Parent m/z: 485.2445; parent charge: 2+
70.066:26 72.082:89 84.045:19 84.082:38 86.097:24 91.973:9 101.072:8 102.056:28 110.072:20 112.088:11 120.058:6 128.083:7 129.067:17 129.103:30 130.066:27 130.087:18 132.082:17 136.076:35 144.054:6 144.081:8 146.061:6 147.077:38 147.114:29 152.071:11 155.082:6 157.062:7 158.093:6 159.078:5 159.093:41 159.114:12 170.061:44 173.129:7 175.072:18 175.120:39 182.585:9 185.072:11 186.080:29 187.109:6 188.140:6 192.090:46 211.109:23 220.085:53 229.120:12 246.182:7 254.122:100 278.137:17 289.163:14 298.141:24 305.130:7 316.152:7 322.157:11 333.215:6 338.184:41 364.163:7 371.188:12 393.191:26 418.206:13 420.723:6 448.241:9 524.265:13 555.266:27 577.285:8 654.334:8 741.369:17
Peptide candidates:
1. [Acetyl]-SVSVHENR (99%)
Modifications: acetylation on the N-terminus; From protein: Ectoderm-neural cortex protein 1 (ENC1, O14682); Observed mass: 968.474 Da; Residues whose order the peaks leave open: none
Assigned peaks: 72.082: immonium V, 84.045: immonium E-H2O, 102.056: a(1), 110.072: immonium H, 112.088: immonium R-NH3, 158.093: y(1)-NH3, 175.120: y(1), 211.109: b(2)-H2O, 229.120: b(2), 278.137: y(4)(2+), 289.163: y(2), 298.141: b(3)-H2O, 316.152: b(3), 371.188: y(6)(2+), 418.206: y(3), 420.723: y(7)(2+), 555.266: y(4), 654.334: y(5), 741.369: y(6)

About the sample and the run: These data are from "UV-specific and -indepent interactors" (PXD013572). Sample organism: Homo sapiens. Recorded for this sample: strain: U2OS Flp-In/T-REx; material: cells, chromatin-enriched fraction; treatment: UV-C irradiation; dose: 20 J/m2; time: 1 h after UV; medium: DMEM with 10% fetal bovine serum. Digestion protease: trypsin. Which instrument and fragmentation? Q Exactive and HCD.